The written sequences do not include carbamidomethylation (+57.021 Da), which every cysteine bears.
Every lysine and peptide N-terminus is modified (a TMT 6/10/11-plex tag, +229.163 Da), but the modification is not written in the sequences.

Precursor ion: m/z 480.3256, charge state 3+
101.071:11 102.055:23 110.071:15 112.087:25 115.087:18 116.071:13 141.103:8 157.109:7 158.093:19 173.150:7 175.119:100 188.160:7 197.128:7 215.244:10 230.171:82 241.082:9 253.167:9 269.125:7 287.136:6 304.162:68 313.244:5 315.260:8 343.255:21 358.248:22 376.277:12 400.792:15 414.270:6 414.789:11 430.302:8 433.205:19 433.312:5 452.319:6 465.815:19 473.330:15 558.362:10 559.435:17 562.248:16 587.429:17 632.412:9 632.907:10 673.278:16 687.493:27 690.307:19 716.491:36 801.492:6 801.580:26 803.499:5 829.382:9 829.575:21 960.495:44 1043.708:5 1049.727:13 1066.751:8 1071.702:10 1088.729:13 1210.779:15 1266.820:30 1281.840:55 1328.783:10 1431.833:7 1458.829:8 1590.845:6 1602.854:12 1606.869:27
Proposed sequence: RILPKPTR [90%]
Formula: C60[13C]8H121N17[15N]2O14 | Monoisotopic mass: 1437.9549 Da | Error: +0.0 ppm | Bond coverage: 3 of 7 | Stretches of unproven order: R1-L3, P4-K5, P6-T7
Fragment assignments:
175.119 → y1 +R
414.270 → y5 2+
1066.751 → b5
157.109 → y1-H2O
158.093 → y1-NH3
1049.727 → b5-NH3
112.087 → imm. R-NH3
230.171 → whole tag

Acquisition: Source species: Homo sapiens. Experimental condition: strain: iPSC line with NKX2-1 GFP and SFTPC tdTomato reporters; material: iPSC-derived alveolar epithelial type 2 cells; genotype: doxycycline-inducible KRAS G12D in AAVS1; extract: whole proteome; tmt mix: doxycycline vs vehicle. Protein digestion was performed with trypsin. Spectra were acquired on Q Exactive HF-X. Multiply charged fragments may be listed at their singly charged m/z, since the data were charge-deconvoluted.